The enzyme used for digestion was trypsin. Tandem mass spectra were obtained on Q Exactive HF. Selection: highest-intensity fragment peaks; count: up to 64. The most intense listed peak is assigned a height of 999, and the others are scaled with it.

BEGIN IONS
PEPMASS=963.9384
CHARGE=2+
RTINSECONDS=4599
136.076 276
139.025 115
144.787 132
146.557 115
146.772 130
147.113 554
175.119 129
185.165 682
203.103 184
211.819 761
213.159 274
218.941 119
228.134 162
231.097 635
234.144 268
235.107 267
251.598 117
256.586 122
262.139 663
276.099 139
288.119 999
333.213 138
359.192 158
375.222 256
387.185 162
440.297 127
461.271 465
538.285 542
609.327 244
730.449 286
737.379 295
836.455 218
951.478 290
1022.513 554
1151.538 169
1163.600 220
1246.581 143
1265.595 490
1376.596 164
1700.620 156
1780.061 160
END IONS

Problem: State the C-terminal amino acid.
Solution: Lysine, symbol K.

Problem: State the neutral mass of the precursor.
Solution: Evaluating 2 × (m/z − 1.00728) gives 1925.862 Da.

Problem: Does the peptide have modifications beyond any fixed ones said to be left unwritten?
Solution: Affirmative: oxidation on M5.

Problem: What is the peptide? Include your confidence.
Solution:
1) TEGVM[Oxidation]QNEADVQAYLDK, 0.99

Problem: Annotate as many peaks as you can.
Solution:
immonium Y	136.076
y1	147.113
a2	203.103
VQ internal	228.134
b2	231.097
AY internal	235.107
y2	262.139
M[Oxidation]Q internal	276.099
b3	288.119
a4	359.192
y3	375.222
b4	387.185
y4	538.285
y5	609.327
y6	737.379
y7	836.455
y8	951.478
y9	1022.513
y10	1151.538
y11	1265.595

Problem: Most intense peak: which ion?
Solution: Identity of m/z 288.119: b3 - the first 3 residues (TEG), charge 1+.